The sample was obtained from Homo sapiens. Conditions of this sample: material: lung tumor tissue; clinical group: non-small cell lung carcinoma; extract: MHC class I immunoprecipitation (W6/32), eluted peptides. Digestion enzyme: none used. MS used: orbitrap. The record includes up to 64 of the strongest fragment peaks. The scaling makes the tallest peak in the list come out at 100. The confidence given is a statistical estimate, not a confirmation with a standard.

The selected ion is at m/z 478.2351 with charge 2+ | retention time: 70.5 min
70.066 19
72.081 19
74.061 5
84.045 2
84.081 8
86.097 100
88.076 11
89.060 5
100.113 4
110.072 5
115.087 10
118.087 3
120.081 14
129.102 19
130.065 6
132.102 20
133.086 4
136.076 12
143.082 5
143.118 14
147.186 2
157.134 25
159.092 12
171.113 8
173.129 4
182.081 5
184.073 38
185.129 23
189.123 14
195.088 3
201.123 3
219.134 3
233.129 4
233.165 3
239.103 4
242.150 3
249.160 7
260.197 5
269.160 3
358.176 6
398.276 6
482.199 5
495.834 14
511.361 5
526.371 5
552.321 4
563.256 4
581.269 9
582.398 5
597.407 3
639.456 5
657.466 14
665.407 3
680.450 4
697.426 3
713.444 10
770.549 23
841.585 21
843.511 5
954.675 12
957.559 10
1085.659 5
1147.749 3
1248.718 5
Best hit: GHTDAVWGL, 0.99
Formula: C43H62N12O13; Monoisotopic mass: 954.4559 Da; Explained intensity: 32%; Bond coverage: 5 of 8; Residues the ladder does not order: G1-H2, T3-A5
Peak labels: 72.081 -> imm. V; 74.061 -> imm. T; 86.097 -> imm. L/I; 110.072 -> imm. H; 132.102 -> y1; 159.092 -> imm. W; 171.113 -> y2-H2O; 189.123 -> y2; 195.088 -> b2; 482.199 -> b5; 563.256 -> b6-H2O; 581.269 -> b6
Probably co-isolated: IAIGKVLKL, 2+, precursor 477.84. Ions: 185.129 -> b2; 260.197 -> y2; 582.398 -> b6; 657.466 -> y6; 770.549 -> y7; 841.585 -> y8